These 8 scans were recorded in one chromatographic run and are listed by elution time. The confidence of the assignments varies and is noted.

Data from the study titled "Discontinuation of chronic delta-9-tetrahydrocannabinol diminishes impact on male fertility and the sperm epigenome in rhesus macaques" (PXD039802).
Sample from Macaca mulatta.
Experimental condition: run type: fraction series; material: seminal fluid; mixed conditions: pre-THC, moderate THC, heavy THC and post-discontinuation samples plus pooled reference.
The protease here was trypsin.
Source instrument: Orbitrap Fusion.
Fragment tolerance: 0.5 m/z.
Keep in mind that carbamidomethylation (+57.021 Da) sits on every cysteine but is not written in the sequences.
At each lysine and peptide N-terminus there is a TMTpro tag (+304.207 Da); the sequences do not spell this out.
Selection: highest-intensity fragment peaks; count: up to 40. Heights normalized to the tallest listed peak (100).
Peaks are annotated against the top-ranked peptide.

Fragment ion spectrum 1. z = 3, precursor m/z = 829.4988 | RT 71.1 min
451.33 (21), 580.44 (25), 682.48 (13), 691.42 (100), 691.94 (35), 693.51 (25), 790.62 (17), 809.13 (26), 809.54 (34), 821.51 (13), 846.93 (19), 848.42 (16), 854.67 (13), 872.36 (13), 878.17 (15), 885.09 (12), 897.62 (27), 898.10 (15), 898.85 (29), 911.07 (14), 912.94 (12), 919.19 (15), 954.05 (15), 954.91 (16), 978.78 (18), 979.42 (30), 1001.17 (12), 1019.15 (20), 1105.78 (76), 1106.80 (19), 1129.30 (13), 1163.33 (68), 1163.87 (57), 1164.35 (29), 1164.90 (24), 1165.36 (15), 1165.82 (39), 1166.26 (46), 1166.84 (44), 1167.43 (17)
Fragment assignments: 451.33 y1 +K | 580.44 y2 +E | 693.51 y3 +I | 1105.78 y7 | 848.42 b5 | 691.42 b7^2+ +TK | 790.62 b9^2+ +PT | 897.62 b11^2+ +TI | 954.05 b12^2+ +I | 682.48 b7-18^2+ | 1106.80 y7 13C
Leading candidate: QVANMTKPTTIIEK (99%)
Precursor mass error: -0.6 ppm

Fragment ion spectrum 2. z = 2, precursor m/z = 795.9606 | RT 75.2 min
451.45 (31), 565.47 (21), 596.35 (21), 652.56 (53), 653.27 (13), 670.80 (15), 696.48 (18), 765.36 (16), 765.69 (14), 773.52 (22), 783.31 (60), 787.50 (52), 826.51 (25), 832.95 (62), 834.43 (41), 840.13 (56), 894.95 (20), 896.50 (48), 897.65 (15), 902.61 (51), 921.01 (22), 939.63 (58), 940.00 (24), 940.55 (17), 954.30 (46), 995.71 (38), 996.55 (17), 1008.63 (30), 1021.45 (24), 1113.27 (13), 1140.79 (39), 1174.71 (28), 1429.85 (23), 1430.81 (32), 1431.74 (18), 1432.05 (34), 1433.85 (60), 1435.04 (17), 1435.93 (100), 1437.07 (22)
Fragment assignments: 451.45 y1 +K | 565.47 y2 +N | 652.56 y3 +S | 765.36 y4 +L | 896.50 y5 +M | 995.71 y6 +V | 596.35 b3 +SGF | 826.51 b5 +VM | 939.63 b6 +L | 1140.79 b8 +SN | 1008.63 b7-18 | 897.65 y5 13C | 996.55 y6 13C
Leading candidate: SGFVMLSNK (99%)
Precursor mass error: -1.9 ppm

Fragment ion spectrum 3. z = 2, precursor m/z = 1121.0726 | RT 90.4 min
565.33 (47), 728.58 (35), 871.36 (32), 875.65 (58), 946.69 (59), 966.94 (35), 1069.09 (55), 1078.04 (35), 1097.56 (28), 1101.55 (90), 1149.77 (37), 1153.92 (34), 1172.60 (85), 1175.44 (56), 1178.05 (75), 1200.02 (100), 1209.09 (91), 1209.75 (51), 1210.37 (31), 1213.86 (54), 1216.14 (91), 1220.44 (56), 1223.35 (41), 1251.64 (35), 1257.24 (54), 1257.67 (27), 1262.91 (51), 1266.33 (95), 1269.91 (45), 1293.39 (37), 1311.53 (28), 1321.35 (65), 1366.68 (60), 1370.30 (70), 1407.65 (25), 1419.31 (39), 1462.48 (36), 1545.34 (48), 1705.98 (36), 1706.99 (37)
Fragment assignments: 565.33 y3 +GGK | 728.58 y4 +Y | 875.65 y5 +F | 946.69 y6 +A | 1705.98 y13 | 1366.68 b10 | 1706.99 y13 13C
Leading candidate: ACPGALCNFAFYGGK (90%)
Precursor mass error: -2.7 ppm

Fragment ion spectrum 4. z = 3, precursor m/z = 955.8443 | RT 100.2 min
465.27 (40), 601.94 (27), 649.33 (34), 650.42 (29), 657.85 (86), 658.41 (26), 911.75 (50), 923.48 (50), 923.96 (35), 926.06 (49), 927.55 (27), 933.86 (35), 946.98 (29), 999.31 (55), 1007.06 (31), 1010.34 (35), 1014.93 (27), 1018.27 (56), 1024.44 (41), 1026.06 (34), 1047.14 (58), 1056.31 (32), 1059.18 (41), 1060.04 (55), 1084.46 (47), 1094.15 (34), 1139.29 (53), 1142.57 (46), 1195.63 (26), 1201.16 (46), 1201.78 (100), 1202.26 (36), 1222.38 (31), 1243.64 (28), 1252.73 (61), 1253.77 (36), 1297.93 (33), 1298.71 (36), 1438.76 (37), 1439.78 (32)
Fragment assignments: 1010.34 y9 | 1195.63 y11 +GQ | 1252.73 y12 +G | 1438.76 y14 +SV | 946.98 y18^2+ | 1201.16 y23^2+ | 465.27 b1 +C | 649.33 b3 +PS | 1139.29 b19^2+ | 1297.93 b22^2+ +FGL | 1253.77 y12 13C | 1439.78 y14 13C
Leading candidate: CPSPPMINLISVGGQHQGVFGLPR (90%)
Precursor mass error: -0.1 ppm

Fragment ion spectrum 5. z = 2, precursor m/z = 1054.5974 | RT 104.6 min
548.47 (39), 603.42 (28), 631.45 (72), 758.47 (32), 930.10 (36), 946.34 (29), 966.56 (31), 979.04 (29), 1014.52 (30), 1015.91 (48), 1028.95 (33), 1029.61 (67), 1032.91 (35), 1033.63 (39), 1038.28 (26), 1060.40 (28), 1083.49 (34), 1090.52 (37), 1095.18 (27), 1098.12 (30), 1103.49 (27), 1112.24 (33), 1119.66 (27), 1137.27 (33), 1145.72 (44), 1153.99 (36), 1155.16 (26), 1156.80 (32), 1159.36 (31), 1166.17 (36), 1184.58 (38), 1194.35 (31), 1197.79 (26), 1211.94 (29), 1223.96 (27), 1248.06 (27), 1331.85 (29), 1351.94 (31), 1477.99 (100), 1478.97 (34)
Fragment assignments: 548.47 y2 +PK | 758.47 y4 +PL | 1477.99 y9 | 631.45 b4 | 603.42 a4 | 1478.97 y9 13C
Leading candidate: VAGVPWCFEPLPK (30%)

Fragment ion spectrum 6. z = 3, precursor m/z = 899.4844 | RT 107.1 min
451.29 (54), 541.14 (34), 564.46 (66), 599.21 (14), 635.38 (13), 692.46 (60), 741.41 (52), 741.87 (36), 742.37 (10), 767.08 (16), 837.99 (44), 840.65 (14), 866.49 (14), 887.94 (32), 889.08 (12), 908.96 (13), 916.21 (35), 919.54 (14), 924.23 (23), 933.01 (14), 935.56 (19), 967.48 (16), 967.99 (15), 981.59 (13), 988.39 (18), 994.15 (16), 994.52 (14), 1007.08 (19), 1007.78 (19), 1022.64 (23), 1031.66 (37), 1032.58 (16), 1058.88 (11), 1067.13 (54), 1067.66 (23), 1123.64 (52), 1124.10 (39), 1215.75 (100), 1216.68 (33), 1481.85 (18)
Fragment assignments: 451.29 y1 +K | 564.46 y2 +L | 635.38 y3 +A | 692.46 y4 +G | 1022.64 y8 | 1481.85 y12 | 741.41 y12^2+ | 916.21 y15^2+ +DSF | 981.59 b6 | 1215.75 b8 +SF | 837.99 b12^2+ | 924.23 b14^2+ +GD | 967.48 b15^2+ +S | 1031.66 b17^2+ +AG | 1067.13 b18^2+ +A | 1123.64 b19^2+ +L | 994.15 b16-18^2+ | 866.49 b5 or b13^2+ | 1216.68 b8 13C
Leading candidate: TLYLADSFPTNFGDSAGALK (90%)
Precursor mass error: -1.5 ppm

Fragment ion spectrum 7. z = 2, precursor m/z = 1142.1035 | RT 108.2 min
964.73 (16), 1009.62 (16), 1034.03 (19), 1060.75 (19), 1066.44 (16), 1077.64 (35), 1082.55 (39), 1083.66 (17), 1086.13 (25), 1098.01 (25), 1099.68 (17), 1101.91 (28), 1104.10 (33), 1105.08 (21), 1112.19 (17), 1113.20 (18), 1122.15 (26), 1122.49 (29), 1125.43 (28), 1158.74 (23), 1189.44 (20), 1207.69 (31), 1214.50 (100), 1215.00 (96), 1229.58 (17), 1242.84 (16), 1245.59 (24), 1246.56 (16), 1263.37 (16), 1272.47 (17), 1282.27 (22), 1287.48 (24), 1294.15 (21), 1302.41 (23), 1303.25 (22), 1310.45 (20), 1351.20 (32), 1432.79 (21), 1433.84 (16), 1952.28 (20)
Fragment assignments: 1432.79 y14 | 1009.62 b7 | 1433.84 y14 13C
Leading candidate: AFNTISAWALQSGALDASR (60%)

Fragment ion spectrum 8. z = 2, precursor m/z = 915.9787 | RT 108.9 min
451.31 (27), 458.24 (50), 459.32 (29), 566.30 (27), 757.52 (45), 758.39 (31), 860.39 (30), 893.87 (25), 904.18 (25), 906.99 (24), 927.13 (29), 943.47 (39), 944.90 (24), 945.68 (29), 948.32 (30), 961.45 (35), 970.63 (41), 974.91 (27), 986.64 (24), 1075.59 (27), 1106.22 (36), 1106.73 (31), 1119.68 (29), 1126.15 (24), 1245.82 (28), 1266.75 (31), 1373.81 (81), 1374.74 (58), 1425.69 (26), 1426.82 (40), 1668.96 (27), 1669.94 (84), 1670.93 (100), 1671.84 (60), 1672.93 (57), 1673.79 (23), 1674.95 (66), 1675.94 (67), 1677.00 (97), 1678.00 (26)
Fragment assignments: 458.24 y3 +PWR | 757.52 y6 +GIE | 1425.69 y11 | 566.30 b2 +TC | 860.39 b4 +FF | 961.45 b5 +T | 1373.81 b9 | 943.47 b5-18 | 906.99 parent-18^2+ | 1374.74 b9 13C
Leading candidate: TCFFTIGIEPWR (99%)
Precursor mass error: -1.7 ppm